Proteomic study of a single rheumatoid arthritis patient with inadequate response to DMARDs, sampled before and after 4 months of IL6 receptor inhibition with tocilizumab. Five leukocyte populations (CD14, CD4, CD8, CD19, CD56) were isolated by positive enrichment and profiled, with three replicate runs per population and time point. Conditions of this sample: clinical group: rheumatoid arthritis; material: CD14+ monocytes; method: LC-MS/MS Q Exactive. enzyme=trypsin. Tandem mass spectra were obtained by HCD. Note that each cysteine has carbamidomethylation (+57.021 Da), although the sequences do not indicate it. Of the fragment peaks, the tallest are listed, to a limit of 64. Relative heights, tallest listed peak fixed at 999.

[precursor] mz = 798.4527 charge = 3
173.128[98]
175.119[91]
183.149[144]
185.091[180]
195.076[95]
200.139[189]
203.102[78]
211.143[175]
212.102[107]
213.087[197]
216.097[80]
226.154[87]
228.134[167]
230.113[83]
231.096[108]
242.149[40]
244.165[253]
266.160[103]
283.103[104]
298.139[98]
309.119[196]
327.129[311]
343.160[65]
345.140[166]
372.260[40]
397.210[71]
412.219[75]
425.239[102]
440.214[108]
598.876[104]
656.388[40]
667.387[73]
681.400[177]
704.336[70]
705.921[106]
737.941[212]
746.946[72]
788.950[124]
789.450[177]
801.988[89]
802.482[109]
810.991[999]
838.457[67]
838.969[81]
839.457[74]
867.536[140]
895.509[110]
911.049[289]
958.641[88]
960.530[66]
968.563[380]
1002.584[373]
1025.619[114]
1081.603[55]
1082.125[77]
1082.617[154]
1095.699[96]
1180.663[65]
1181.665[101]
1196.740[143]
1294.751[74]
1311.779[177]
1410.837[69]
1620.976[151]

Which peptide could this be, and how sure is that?
ETNLDSLPLVDTHSKRTLLIK
How sure: secure, 99%
Next best: none

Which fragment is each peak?
internal LP-CO at 183.15, internal NL-CO at 200.14, a(2) at 203.10, internal LP at 211.14, b(2)-H2O at 213.09, internal TN at 216.10, internal NL at 228.13, b(2) at 231.10, b(3)-H2O at 327.13, internal NLD at 343.16, b(3) at 345.14, y(6)++ at 372.26, internal PLVD at 425.24, b(4)-H2O at 440.21, y(10)++ at 598.88, y(11)++ at 656.39, y(12)++ at 705.92, y(14)-H2O++ at 801.99, y(14)-NH3++ at 802.48, y(14)++ at 810.99, y(15)++ at 867.54, y(16)++ at 911.05, y(8) at 958.64, y(17)++ at 968.56, y(19)++ at 1082.13, y(19)++ 13C at 1082.62, y(9) at 1095.70, y(10) at 1196.74, y(11)-NH3 at 1294.75, y(11) at 1311.78, y(12) at 1410.84, y(14) at 1620.98

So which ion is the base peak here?
m/z 810.991 corresponds to y(14)++, i.e. the last 14 residues (PLVDTHSKRTLLIK), charge 2+.

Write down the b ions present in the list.
b2 and b3.

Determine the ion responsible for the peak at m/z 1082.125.
At m/z 1082.125 the ion is y(19)++, which denotes the last 19 residues (NLDSLPLVDTHSKRTLLIK), charge 2+.

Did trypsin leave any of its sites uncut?
2 left uncut: after K15 and R16.